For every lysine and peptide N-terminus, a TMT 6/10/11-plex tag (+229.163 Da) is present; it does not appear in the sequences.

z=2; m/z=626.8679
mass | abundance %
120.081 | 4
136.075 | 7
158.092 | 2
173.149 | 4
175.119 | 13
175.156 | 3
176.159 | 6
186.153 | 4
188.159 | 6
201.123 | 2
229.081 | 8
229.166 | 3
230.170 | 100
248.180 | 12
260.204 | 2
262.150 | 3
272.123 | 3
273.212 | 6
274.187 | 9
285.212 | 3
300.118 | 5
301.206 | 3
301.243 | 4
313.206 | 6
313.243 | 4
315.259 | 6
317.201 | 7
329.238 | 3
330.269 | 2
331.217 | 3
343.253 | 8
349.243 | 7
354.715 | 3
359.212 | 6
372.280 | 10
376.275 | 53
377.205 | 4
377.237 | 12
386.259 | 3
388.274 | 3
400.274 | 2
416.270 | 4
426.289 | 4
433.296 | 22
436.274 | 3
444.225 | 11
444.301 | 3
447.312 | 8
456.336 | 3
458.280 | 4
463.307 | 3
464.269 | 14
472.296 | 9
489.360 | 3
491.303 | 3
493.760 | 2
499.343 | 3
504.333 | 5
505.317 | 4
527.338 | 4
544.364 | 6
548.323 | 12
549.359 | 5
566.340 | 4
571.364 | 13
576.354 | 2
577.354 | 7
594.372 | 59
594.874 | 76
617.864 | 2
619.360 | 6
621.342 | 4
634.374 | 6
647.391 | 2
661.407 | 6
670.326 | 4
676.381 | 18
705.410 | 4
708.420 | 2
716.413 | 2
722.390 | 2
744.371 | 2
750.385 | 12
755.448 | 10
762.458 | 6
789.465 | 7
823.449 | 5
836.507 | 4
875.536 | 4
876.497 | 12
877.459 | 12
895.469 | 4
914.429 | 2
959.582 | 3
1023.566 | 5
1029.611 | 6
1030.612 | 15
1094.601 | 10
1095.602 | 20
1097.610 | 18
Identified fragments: 376.275 is y1, 491.303 is y2, 548.323 is y3, 619.360 is y4, 676.381 is y5, 789.465 is y6, 876.497 is y7, 377.237 is b1, 464.269 is b2, 577.354 is b3, 634.374 is b4, 705.410 is b5, 877.459 is b7, 349.243 is a1, 436.274 is a2, 549.359 is a3, 617.864 is parent-H2O²⁺, 120.081 is Imm-F, 230.170 is intact tag
Ranking: {"FSIGAGDK": 0.99}
PTMs: only the fixed ones
Elemental formula: C51[13C]8H95N11[15N]2O16
Calculated monoisotopic mass: 1251.7229 Da
Mass error: -1.3 ppm
Bonds covered: 7 of 7
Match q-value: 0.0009
Protein's organism: Drosophila melanogaster
Measured neutral mass: 1251.721 Da
Stretches of unproven order: none

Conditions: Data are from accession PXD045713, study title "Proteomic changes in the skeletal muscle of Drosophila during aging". Sample: Drosophila melanogaster. Sample conditions: run type: fraction series; strain: w1118; material: thorax (skeletal muscle), male; mixed conditions: age 1 week and 8 weeks; fraction: 2. Proteolysis was carried out with trypsin. Fragment spectra were generated by HCD and measured on Orbitrap Fusion.